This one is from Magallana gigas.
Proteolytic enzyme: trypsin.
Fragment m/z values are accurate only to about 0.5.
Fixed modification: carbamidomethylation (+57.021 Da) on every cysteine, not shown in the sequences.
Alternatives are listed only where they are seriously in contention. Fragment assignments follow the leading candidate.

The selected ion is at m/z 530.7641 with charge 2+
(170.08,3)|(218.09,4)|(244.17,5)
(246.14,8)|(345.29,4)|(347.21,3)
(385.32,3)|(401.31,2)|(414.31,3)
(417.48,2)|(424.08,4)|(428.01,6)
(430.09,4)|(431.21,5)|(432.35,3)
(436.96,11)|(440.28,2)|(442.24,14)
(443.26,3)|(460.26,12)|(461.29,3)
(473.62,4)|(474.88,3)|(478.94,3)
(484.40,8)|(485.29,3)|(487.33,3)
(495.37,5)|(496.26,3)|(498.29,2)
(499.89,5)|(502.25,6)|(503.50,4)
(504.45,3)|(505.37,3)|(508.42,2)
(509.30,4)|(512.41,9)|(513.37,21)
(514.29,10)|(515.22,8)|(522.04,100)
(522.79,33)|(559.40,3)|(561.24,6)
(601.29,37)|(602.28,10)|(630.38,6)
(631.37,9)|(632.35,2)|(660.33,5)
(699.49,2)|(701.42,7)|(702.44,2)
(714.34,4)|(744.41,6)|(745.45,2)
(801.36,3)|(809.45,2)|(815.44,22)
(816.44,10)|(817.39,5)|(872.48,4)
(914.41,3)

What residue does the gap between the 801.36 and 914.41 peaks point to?
Taking the difference yields 113.05, in agreement with leucine or isoleucine (L/I), residue mass 113.08.

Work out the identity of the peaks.
m/z 502.25: y4
m/z 630.38: y5 +Q
m/z 701.42: y6 +A
m/z 815.44: y7 +N
m/z 246.14: b2 +NM
m/z 431.21: b4 +NA
m/z 801.36: b7 +QNQ
m/z 914.41: b8 +L
m/z 218.09: a2
m/z 522.04: precursor-H2O++
m/z 702.44: y6 isotope
m/z 816.44: y7 isotope

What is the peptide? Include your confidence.
NMNAQNQLK - near certain

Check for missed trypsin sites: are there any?
Missed cleavages: none.